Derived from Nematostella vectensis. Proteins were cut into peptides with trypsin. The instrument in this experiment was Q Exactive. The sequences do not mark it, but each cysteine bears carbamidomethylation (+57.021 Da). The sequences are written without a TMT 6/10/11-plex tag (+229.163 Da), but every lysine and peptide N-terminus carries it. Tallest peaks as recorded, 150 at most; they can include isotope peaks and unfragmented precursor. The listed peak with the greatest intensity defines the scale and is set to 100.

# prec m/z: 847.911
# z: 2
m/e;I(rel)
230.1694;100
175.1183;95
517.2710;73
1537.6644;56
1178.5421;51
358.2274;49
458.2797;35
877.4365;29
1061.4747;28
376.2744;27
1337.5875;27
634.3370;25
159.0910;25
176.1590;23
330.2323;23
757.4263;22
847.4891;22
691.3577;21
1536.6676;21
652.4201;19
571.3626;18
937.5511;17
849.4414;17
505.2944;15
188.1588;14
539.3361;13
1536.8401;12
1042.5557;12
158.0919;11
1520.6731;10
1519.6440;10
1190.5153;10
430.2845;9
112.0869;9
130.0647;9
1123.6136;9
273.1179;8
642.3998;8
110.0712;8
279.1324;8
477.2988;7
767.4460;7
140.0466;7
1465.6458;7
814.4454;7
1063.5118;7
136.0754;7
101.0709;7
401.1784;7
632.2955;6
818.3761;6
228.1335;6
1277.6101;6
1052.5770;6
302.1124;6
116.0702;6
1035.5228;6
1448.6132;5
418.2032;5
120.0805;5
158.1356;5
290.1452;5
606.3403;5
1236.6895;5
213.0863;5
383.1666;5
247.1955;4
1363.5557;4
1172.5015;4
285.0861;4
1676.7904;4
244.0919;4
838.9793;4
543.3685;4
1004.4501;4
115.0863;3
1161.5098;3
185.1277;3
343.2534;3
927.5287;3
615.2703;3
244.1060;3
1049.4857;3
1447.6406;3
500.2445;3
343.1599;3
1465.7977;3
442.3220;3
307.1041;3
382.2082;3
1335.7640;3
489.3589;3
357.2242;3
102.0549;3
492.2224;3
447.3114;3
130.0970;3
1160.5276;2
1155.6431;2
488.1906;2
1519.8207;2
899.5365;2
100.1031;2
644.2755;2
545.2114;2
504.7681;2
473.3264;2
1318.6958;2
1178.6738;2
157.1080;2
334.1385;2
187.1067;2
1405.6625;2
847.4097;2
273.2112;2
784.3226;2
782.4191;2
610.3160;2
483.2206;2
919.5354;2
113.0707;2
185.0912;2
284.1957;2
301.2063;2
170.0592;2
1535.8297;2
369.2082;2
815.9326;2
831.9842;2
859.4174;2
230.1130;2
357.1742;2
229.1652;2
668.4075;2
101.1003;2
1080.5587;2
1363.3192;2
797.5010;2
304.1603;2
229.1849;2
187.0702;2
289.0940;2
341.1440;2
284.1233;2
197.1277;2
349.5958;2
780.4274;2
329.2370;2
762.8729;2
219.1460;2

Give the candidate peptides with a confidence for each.
1. QFEGWWDVQDR (prob. 99%)

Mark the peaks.
101.07 [Q immonium], 102.05 [E immonium], 112.09 [R-17 immonium], 120.08 [F immonium], 157.11 [y1-18], 158.09 [y1-17], 159.09 [W immonium], 175.12 [y1], 187.07 [internal-EG], 228.13 [internal-VQ], 230.17 [tag ion], 244.09 [internal-QD], 244.11 [internal-GW], 273.12 [y2-17], 290.15 [y2], 302.11 [internal-WD], 330.23 [a1], 334.14 [internal-FEG], 343.16 [internal-DVQ], 358.23 [b1], 401.18 [y3-17], 418.20 [y3], 477.30 [a2], 488.19 [internal-WWD], 500.24 [y4-17], 505.29 [b2], 517.27 [y4], 545.21 [internal-GWWD], 606.34 [a3], 615.27 [y5-17], 632.30 [y5], 634.34 [b3], 691.36 [b4], 818.38 [y6], 849.44 [a5], 877.44 [b5], 1004.45 [y7], 1035.52 [a6], 1061.47 [y8], 1063.51 [b6], 1160.53 [b7-18], 1161.51 [b7-17], 1172.50 [y9-18], 1178.54 [b7], 1190.52 [y9], 1277.61 [b8], 1337.59 [y10], 1405.66 [b9]

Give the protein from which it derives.
NADH dehydrogenase [ubiquinone] 1 beta subcomplex subunit 8, mitochondrial (NEMVEDRAFT_v1g244411, A7SD20), residues 80 to 90.

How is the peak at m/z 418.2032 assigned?
m/z 418.2032 = y3; the last 3 residues (QDR), charge 1+.

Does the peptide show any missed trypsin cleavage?
There are none.

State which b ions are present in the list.
b1, b2, b3, b4, b5, b6, b7, b8 and b9.